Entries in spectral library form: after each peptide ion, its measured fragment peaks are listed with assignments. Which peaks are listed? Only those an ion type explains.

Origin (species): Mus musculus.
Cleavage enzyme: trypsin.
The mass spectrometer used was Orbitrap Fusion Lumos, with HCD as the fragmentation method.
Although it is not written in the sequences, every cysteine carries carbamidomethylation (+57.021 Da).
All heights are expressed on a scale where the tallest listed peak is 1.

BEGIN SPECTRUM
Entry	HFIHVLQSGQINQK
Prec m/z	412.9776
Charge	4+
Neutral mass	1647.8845
101.07 Th / 0.741 imm. Q
110.07 Th / 0.769 imm. H
120.08 Th / 0.978 imm. F
129.10 Th / 1.000 y_1-H2O
130.09 Th / 0.455 y_1-NH3
147.11 Th / 0.545 y_1
258.14 Th / 0.210 y_2-NH3
268.14 Th / 0.255 b_4++
317.68 Th / 0.538 b_5++
374.22 Th / 0.528 b_6++
389.21 Th / 0.524 y_3
398.21 Th / 0.235 b_3
438.25 Th / 0.525 b_7++
472.76 Th / 0.481 b_8-H2O++
502.30 Th / 0.208 y_4
535.27 Th / 0.464 b_4
END SPECTRUM
How sure: 99%

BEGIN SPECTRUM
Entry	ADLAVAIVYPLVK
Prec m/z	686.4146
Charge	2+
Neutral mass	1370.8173
129.10 Th / 0.504 y_1-H2O
130.09 Th / 0.168 y_1-NH3
136.08 Th / 0.605 imm. Y
143.12 Th / 0.218 int(AV-CO)
147.11 Th / 0.259 y_1
157.13 Th / 0.189 int(LA-CO)
171.11 Th / 0.145 int(AV)
183.15 Th / 0.253 int(PL-CO)
185.13 Th / 0.412 int(LA)
201.12 Th / 0.482 int(DL-CO)
211.14 Th / 0.282 int(PL)
229.12 Th / 0.198 int(DL)
242.15 Th / 0.189 int(AVA)
246.18 Th / 0.164 y_2
284.20 Th / 0.180 int(LAV)
300.15 Th / 1.000 b_3
310.21 Th / 0.154 int(PLV)
343.20 Th / 0.162 a_4
353.18 Th / 0.134 b_4-H2O
371.19 Th / 0.504 b_4
456.32 Th / 0.985 y_4
470.26 Th / 0.153 b_5
541.29 Th / 0.172 b_6
619.38 Th / 0.282 y_5
718.45 Th / 0.225 y_6
831.54 Th / 0.265 y_7
902.57 Th / 0.562 y_8
1001.63 Th / 0.210 y_9
END SPECTRUM
How sure: 95%